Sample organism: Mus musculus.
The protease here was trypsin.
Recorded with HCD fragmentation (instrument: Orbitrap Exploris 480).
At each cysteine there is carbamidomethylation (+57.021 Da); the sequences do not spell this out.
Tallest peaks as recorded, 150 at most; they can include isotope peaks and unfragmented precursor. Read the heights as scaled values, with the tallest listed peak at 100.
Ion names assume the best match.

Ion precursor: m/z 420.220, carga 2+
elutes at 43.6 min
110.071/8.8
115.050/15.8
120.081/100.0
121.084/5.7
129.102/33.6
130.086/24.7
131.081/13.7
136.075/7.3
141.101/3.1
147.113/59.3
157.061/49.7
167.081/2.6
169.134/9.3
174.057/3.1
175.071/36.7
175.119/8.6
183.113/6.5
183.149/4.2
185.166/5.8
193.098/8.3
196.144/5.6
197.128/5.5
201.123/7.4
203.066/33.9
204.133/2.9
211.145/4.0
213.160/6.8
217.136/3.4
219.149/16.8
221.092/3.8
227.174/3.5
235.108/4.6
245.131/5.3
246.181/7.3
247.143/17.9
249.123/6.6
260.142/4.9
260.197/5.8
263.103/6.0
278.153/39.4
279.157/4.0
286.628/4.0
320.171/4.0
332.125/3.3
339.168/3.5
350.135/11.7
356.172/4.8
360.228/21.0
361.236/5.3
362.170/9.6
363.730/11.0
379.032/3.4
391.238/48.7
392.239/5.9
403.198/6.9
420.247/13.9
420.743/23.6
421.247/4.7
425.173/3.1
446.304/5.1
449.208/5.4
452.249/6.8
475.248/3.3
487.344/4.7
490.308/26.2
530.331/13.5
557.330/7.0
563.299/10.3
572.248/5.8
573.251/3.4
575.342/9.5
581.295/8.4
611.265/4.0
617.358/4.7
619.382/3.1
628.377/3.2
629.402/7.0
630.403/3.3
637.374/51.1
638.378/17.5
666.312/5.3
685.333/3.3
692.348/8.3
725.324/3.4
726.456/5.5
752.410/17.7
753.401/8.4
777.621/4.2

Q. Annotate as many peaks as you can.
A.
y1 +K	147.113
y2 +M	278.153
y3 +L	391.238
y4 +V	490.308
y5 +F	637.374
y6 +D	752.410
b2 +SD	203.066
b3 +F	350.135
b4 +V	449.208
y1-H2O	129.102
y1-NH3	130.086
y2-H2O	260.142
b3-H2O	332.125
a2	175.071
VL-CO internal	185.166
VL internal	213.160
LM-CO internal	217.136
FV-CO internal	219.149
DF-CO internal	235.108
LM internal	245.131
FV internal	247.143
DF internal	263.103
FVL internal	360.228
DFV internal	362.170
imm F	120.081
imm F M+1	121.084
y2 M+1	279.157
y3 M+1	392.239
y5 M+1	638.378

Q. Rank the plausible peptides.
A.
1) SDFVLMK, very high

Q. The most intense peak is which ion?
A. mz=120.081; ion=imm F; description=the immonium ion of phenylalanine

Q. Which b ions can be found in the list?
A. b2, b3 and b4.

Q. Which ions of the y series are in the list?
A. y1, y2, y3, y4, y5 and y6.

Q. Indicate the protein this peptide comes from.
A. VPS10 domain-containing receptor SorCS2 (Sorcs2, Q9EPR5), residues 373 to 379.